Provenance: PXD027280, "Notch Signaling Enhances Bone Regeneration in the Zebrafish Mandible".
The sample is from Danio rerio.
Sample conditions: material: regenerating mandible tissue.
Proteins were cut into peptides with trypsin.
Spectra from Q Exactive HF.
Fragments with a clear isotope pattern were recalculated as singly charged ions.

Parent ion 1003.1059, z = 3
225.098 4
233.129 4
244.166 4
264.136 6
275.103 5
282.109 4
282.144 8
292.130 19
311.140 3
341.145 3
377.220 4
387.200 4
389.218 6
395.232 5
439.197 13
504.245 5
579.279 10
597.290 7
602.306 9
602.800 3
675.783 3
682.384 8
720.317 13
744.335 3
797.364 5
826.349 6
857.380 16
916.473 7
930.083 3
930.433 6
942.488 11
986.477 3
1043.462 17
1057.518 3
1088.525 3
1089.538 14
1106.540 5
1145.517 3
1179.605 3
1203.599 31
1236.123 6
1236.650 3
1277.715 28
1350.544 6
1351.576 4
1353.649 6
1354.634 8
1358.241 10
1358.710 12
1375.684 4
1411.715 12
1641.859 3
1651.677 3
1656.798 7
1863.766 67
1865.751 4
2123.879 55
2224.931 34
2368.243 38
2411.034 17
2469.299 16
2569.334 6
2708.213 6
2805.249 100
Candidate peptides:
#1 DSPPSISVTPYPDTAEFC(cam)WHSEDVDR | confident, 99%
Modifications: carbamidomethylation on C18 | Elemental formula: C131H187N33O47S | Calculated monoisotopic mass: 3006.2978 Da | Precursor mass error: -0.6 ppm | Matched intensity: 53% | Backbone bonds with an ion: 13 of 25 | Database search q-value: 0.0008 | Protein match: Valine--tRNA ligase (vars1, F1Q740) | Taxon: Danio rerio | Measured neutral mass: 3006.296 Da | Residues whose order the peaks leave open: D1-S2, P4-I6, S7-V8, P10-Y11, P12-D13, T14-E16, F17-C18, S21-E22, V24-R26
Assignments: int HS 225.098 | int SPP-H2O 264.136 | b3-H2O+ 282.109 | int SPP 282.144 | y3+ 389.218 | int PPSI 395.232 | y4+ 504.245 | b6-H2O+ 579.279 | b6+ 597.290 | y10++ 675.783 | y6+ 720.317 | y13++ 826.349 | y7+ 857.380 | y8+ 1043.462 | y10+ 1350.544 | y13+ 1651.677 | y15+ 1863.766 | y17+ 2123.879 | y18+ 2224.931 | y20+ 2411.034 | y23+ 2708.213 | y24+ 2805.249